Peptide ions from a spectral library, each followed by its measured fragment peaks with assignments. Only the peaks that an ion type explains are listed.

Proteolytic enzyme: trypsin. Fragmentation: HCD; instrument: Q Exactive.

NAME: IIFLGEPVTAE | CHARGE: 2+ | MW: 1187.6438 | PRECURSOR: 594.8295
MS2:
84.045 -> 12 [immonium E-18]
86.097 -> 49 [immonium L/I]
102.055 -> 11 [immonium E]
120.080 -> 12 [immonium F]
130.049 -> 15 [y1-18]
145.096 -> 16 [TA-28 internal]
148.060 -> 100 [y1]
169.133 -> 15 [PV-28 internal]
173.091 -> 40 [TA internal]
197.127 -> 16 [PV internal]
199.179 -> 58 [a2]
201.086 -> 9 [y2-18]
201.122 -> 3 [VT internal]
219.096 -> 68 [y2]
227.174 -> 43 [b2]
233.163 -> 8 [IF-28 internal]
261.158 -> 17 [IF internal]
280.164 -> 18 [PVT-18 internal]
284.122 -> 5 [GEP internal]
298.174 -> 18 [PVT internal]
300.154 -> 12 [LGE internal]
302.134 -> 2 [y3-18]
318.180 -> 3 [FLG internal]
320.143 -> 23 [y3]
369.210 -> 7 [PVTA internal]
374.242 -> 35 [b3]
431.260 -> 3 [IFLG internal]
447.221 -> 22 [FLGE internal]
459.330 -> 3 [a4]
487.325 -> 5 [b4]
498.255 -> 11 [y5-18]
516.264 -> 42 [y5]
544.345 -> 3 [b5]
655.374 -> 3 [b6-18]
673.389 -> 25 [b6]
770.438 -> 3 [b7]
797.398 -> 3 [y8-18]
815.415 -> 3 [y8]
869.501 -> 2 [b8]
Conf.: 99%